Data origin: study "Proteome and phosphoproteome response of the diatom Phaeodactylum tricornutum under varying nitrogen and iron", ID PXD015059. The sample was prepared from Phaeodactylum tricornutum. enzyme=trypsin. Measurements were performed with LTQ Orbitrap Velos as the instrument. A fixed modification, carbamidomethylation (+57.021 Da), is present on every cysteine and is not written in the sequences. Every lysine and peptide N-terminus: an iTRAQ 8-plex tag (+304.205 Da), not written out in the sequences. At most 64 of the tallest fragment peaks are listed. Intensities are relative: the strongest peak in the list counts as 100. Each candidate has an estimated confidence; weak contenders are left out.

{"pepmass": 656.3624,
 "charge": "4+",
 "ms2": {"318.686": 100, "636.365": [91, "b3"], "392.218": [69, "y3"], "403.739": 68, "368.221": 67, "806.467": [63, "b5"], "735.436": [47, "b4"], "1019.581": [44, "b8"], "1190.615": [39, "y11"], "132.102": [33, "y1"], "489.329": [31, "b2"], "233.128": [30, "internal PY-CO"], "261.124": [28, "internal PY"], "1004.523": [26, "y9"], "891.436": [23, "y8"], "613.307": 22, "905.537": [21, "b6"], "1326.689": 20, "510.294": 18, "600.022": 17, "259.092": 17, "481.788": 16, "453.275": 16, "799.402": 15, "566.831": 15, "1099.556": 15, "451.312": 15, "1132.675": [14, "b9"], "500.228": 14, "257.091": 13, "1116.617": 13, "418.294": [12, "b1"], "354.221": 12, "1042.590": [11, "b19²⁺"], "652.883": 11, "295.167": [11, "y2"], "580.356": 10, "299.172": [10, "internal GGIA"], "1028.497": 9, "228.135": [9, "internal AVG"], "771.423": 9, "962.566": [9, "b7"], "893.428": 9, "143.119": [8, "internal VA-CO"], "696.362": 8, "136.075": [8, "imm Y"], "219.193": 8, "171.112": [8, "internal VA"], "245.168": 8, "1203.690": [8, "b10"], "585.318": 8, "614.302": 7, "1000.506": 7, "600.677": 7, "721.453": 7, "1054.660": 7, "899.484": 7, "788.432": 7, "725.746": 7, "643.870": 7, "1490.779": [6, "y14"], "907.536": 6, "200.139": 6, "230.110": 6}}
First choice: LAM[Oxidation]VAVGGIATQSVITGHGFPYI
P(correct): 99%
Modifications: oxidation on M3
Chemical formula: C113[13C]7H192N29[15N]O33S
Monoisotopic mass: 2621.4194 Da
Precursor error: +0.4 ppm
Explained intensity: 51%
Bond coverage: 17 of 22